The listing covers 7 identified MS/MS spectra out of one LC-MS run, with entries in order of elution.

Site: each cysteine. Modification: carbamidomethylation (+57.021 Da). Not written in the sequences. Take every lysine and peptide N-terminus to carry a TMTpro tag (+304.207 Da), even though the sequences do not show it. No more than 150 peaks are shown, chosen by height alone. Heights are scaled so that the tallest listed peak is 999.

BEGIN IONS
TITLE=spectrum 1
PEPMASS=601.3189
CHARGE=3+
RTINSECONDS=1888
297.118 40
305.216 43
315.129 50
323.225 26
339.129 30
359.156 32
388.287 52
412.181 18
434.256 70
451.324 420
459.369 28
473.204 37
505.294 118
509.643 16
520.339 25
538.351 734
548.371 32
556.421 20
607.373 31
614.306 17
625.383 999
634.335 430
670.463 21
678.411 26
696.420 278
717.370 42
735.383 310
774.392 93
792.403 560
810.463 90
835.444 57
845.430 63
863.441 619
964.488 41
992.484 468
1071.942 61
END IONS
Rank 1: EAETGAENASSK - 99%
Modified residues: only the fixed ones
Source protein: Cyclin-G-associated kinase (GAK, O14976)
Neutral mass: 1800.935 Da
Matched peaks:
297.118  int(AEN-H2O)
305.216  intact tag
315.129  int(AEN)
359.156  int(AETG)
434.256  b1+
451.324  y1+
505.294  b2+
520.339  y2-H2O+
538.351  y2+
607.373  y3-H2O+
625.383  y3+
634.335  b3+
678.411  y4-H2O+
696.420  y4+
717.370  b4-H2O+
735.383  b4+
774.392  b5-H2O+
792.403  b5+
810.463  y5+
835.444  a6+
845.430  b6-H2O+
863.441  b6+
964.488  a7+
992.484  b7+

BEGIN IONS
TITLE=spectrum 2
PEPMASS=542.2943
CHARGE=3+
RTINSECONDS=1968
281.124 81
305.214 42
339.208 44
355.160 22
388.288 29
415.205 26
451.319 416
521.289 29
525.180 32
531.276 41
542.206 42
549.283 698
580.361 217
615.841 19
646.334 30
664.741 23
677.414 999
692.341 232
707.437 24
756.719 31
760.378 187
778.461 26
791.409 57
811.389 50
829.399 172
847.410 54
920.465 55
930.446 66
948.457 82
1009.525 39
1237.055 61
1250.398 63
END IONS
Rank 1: DEPNSTPEK - 99%
Modified residues: only the fixed ones
Source protein: Ribosomal L1 domain-containing protein 1 (RSL1D1, O76021)
Neutral mass: 1623.861 Da
Matched peaks:
305.214  intact tag
339.208  y3++
451.319  y1+
521.289  a2+
531.276  b2-H2O+
549.283  b2+
580.361  y2+
646.334  b3+
677.414  y3+
760.378  b4+
778.461  y4+
829.399  b5-H2O+
847.410  b5+
920.465  a6+
930.446  b6-H2O+
948.457  b6+

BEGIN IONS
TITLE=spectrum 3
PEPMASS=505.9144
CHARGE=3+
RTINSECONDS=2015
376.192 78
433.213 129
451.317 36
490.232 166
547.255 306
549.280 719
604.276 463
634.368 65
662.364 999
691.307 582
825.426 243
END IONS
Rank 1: EDIYSGGGGGGSR - 90%
Modified residues: only the fixed ones
Source protein: Heterogeneous nuclear ribonucleoprotein A0 (HNRNPA0, Q13151)
Neutral mass: 1514.721 Da
Matched peaks:
376.192  y4+
433.213  y5+
490.232  y6+
547.255  y7+
549.280  b2+
604.276  y8+
634.368  a3+
662.364  b3+
691.307  y9+
825.426  b4+

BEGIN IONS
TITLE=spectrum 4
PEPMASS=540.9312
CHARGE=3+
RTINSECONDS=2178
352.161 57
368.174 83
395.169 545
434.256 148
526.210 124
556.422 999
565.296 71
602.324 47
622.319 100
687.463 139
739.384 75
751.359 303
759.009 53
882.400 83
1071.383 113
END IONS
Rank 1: EMGEMHRELNA - 99%
Modified residues: only the fixed ones
Source protein: Epithelial cell adhesion molecule (EPCAM, P16422)
Neutral mass: 1619.772 Da
Matched peaks:
434.256  b1+
565.296  b2+
602.324  y5+
622.319  b3+
739.384  y6+
751.359  b4+
882.400  b5+

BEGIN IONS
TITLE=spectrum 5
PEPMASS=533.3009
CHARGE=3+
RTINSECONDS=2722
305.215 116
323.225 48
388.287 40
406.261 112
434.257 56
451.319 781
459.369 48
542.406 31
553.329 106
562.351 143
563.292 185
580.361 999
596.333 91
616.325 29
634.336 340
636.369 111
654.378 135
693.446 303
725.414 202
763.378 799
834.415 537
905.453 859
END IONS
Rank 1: EEAEAALEK - 99%
Modified residues: only the fixed ones
Source protein: Regulator of microtubule dynamics protein 3 (RMDN3, Q96TC7)
Neutral mass: 1596.881 Da
Matched peaks:
305.215  intact tag
406.261  a1+
434.257  b1+
451.319  y1+
562.351  y2-H2O+
580.361  y2+
616.325  b3-H2O+
634.336  b3+
693.446  y3+
763.378  b4+
834.415  b5+
905.453  b6+

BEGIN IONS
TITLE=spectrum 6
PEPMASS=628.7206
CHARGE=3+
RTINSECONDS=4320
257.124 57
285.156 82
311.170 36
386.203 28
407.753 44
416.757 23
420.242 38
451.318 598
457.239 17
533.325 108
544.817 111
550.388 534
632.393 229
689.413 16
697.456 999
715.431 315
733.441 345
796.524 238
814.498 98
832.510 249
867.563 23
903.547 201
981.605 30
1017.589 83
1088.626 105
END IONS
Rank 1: DIVTVANAVFVK - 99%
Modified residues: only the fixed ones
Source protein: Glia-derived nexin (SERPINE2, P07093)
Neutral mass: 1883.140 Da
Matched peaks:
257.124  int(ANA)
285.156  int(VAN)
386.203  int(TVAN)
420.242  b1+
451.318  y1+
533.325  b2+
550.388  y2+
632.393  b3+
697.456  y3+
715.431  b4-H2O+
733.441  b4+
796.524  y4+
814.498  b5-H2O+
832.510  b5+
867.563  y5+
903.547  b6+
981.605  y6+
1017.589  b7+
1088.626  b8+

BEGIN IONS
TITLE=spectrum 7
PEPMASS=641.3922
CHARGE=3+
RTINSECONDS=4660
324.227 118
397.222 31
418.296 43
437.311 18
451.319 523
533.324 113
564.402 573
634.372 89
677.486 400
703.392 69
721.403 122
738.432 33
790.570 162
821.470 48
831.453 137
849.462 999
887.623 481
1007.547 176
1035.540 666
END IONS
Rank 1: LDTSQWPLLLK - 99%
Modified residues: only the fixed ones
Source protein: H/ACA ribonucleoprotein complex subunit DKC1 (DKC1, O60832)
Neutral mass: 1921.155 Da
Matched peaks:
324.227  int(PLL)
397.222  int(WPL)
418.296  b1+
437.311  int(PLLL)
451.319  y1+
533.324  b2+
564.402  y2+
634.372  b3+
677.486  y3+
703.392  b4-H2O+
721.403  b4+
790.570  y4+
821.470  a5+
831.453  b5-H2O+
849.462  b5+
887.623  y5+
1007.547  a6+
1035.540  b6+

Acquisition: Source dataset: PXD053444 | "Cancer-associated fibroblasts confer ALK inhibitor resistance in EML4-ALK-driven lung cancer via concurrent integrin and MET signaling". This one is from Homo sapiens. Conditions of this sample: run type: fraction series; extract: whole proteome (no phospho-enrichment); tmt channels: vehicle (DMSO) or ALK inhibitor (AL1), monoculture or coculture with fibroblasts, 4 replicates each; fraction: 04. Enzyme used for proteolysis: trypsin. Data acquired on Q Exactive.